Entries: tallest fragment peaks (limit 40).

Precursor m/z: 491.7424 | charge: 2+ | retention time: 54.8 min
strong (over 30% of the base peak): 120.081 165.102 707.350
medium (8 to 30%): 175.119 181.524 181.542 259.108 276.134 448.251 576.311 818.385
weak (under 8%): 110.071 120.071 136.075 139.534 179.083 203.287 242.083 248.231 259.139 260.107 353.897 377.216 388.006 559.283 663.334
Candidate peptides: {"FQMQATTR": 0.99}
Mods: none | Molecular formula: C41H67N13O13S | Mass error: +0.0 ppm | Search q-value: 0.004 | Neutral mass: 981.470 Da
Fragment ions:
175.12 → y1+ +R
377.22 → y3+ +TT
448.25 → y4+ +A
576.31 → y5+ +Q
707.35 → y6+ +M
276.13 → b2+ +FQ
259.14 → y2-NH3+
559.28 → y5-NH3+
818.39 → y7-NH3+
259.11 → b2-NH3+
260.11 → QM internal
120.08 → imm(F)

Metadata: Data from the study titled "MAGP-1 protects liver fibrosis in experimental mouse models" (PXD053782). Taxon: Mus musculus. The sample: material: liver extracellular matrix scaffold; genotype: wild type (Mfap2+/+ littermate); treatment: carbon tetrachloride (CCl4) injection; time: 8 weeks of CCl4; extract: decellularized insoluble matrix, in-solution digest. The digest was prepared with trypsin. Spectra from LTQ Orbitrap Elite, fragmentation method HCD.